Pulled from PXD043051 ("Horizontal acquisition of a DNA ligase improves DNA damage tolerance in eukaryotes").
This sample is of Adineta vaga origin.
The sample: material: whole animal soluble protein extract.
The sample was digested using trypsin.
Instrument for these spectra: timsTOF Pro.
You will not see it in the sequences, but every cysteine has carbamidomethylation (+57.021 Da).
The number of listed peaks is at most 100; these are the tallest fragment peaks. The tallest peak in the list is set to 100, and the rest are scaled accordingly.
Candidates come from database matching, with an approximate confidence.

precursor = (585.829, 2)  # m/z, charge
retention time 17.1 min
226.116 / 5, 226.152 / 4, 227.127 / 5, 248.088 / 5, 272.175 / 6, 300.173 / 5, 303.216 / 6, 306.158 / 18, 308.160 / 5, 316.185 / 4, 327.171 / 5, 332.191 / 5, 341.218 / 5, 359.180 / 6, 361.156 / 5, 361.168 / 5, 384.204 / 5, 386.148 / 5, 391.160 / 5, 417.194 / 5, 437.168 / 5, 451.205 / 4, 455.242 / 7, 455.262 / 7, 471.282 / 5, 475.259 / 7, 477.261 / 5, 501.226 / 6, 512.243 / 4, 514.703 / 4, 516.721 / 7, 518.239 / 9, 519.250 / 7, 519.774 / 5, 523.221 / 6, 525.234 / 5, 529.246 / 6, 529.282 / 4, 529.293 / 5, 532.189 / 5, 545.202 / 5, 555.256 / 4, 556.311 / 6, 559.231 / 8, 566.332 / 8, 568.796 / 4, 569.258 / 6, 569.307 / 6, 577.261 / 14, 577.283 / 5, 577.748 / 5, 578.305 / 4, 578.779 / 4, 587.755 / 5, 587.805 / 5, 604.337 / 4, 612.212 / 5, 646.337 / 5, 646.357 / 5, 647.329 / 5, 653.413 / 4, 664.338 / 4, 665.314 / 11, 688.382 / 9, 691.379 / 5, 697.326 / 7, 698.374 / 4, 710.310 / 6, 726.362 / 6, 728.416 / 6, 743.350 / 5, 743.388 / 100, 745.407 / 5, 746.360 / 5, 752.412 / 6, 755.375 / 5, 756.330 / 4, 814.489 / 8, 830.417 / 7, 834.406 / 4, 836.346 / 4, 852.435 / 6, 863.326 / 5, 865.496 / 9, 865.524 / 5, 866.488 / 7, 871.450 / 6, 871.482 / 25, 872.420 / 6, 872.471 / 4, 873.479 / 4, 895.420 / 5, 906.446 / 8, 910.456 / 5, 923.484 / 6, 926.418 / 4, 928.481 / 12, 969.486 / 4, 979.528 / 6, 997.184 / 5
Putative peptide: IWKPKPDMR (confident, 99%)
Modifications: none | Theoretical neutral mass: 1169.6379 Da | Observed mass: 1169.643 Da | Peptide ends: one end was not made by the enzyme
Peak annotations: 743.388 -> y6+; 871.482 -> y7+; 306.158 -> y2+; 518.239 -> y4+; 865.496 -> b7+; 272.175 -> a2+; 726.362 -> y6-NH3+; 646.337 -> y5+; 300.173 -> b2+; 653.413 -> b5+; 529.282 -> y8++